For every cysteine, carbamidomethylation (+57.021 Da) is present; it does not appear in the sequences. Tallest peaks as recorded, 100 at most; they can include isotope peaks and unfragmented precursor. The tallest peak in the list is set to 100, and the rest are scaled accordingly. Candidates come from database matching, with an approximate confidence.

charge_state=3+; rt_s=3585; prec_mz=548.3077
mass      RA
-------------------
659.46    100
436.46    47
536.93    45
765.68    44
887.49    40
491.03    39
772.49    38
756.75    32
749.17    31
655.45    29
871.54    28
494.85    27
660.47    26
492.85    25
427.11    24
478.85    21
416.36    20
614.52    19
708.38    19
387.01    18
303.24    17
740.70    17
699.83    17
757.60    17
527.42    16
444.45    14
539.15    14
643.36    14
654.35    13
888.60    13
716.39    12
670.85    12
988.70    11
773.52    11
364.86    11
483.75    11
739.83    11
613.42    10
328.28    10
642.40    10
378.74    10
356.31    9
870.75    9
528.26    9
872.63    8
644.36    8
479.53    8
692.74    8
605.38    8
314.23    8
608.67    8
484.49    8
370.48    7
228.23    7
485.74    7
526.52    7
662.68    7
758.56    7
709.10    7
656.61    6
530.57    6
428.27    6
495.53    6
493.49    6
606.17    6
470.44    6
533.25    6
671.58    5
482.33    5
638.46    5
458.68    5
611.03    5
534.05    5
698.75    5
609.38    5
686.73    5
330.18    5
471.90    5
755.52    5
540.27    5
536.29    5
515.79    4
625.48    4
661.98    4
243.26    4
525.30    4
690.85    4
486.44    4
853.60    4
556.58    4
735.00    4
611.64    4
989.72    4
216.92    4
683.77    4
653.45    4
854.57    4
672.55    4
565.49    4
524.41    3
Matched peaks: 659.46: y(6) | 436.46: b(8)++ | 765.68: y(14)++ | 887.49: y(8) | 772.49: y(7) | 749.17: b(14)++ | 655.45: b(6) | 871.54: b(8) | 494.85: y(9)++ | 660.47: y(6) iso1 | 492.85: b(9)++ | 416.36: y(4) | 614.52: b(11)++ | 708.38: y(13)++ | 387.01: y(7)++ | 303.24: y(3) | 527.42: y(5)-H2O | 444.45: y(8)++ | 888.60: y(8) iso1 | 670.85: b(12)++ | 988.70: y(9) | 773.52: y(7) iso1 | 328.28: a(3) or b(6)++ | 642.40: y(6)-NH3 | 378.74: b(7)++ | 356.31: b(3) | 872.63: b(8) iso1 | 656.61: b(6) iso1 | 638.46: b(6)-NH3 | 525.30: b(5)-NH3 | 989.72: y(9) iso1
Matches:
1. INKGEITDLNELGVK | almost certain
PTMs: none | Elemental formula: C71H123N19O25 | Intensity explained: 53% | Bond coverage: 10 of 14 | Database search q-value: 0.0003 | Measured neutral mass: 1641.901 Da

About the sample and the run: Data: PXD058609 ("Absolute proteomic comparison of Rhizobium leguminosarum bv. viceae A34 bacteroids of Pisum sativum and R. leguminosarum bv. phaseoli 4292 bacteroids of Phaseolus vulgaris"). Recorded for this sample: material: root nodule bacteroids. Cleaved with trypsin. Note that the data were acquired on LTQ Orbitrap with CID fragmentation. The fragment scans are low resolution (about ±0.5 m/z).